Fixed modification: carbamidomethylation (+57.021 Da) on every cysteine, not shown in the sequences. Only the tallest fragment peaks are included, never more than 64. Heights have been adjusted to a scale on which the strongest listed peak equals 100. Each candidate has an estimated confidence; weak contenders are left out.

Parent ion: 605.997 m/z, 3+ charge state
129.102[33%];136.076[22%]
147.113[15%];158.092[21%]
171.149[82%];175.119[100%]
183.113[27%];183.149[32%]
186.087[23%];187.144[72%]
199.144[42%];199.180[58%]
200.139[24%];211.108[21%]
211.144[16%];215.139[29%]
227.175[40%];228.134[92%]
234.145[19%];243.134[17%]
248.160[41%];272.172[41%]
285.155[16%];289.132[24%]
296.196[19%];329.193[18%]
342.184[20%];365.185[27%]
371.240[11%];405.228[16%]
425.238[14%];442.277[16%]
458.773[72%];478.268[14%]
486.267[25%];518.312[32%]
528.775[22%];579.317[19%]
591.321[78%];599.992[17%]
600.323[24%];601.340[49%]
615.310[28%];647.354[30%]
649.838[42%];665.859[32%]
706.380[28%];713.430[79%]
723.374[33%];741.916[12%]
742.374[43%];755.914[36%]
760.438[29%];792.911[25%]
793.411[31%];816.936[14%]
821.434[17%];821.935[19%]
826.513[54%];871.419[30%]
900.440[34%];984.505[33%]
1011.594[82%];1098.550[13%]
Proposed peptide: TLRDELGDRLEIVMR
Estimated probability: 99%
Mods: none
Theoretical neutral mass: 1814.9673 Da
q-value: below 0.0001
Source protein: Phospho-2-dehydro-3-deoxyheptonate aldolase (aroG, B6ER72)
Location: 77-91
Residues the ladder does not order: T1-L2, L6-D8
Peak assignments:
mz,ion
158.092,y1-17
175.119,y1
187.144,a2
215.139,b2
289.132,y2-17
371.240,b3
405.228,y3
458.773,y7^2
486.267,b4
518.312,y4
528.775,b9^2
599.992,parent-18^3
600.323,parent-17^3
601.340,y10^2
615.310,b5
647.354,y5
649.838,b11^2
665.859,y11^2
706.380,b12^2
723.374,y12^2
755.914,b13^2
760.438,y6
792.911,y13-17^2
793.411,y13-17^2 iso1
821.434,b14^2
821.935,b14^2 iso1
900.440,b8
Another precursor seems to contribute: VVGQLGTILGPR/2 at m/z 605.37, with b2 199.144, y2 272.172, y3 329.193, y4 442.277, y7 713.430, y8 826.513, y10 1011.594

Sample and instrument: The sample comes from Aliivibrio salmonicida LFI1238. The sample: strain: LFI1238; medium: minimal medium with 1% beta-chitin as sole carbon source; time: mid-exponential phase. Peptides were generated by digestion with trypsin. Fragment spectra were generated by HCD and measured on Q Exactive.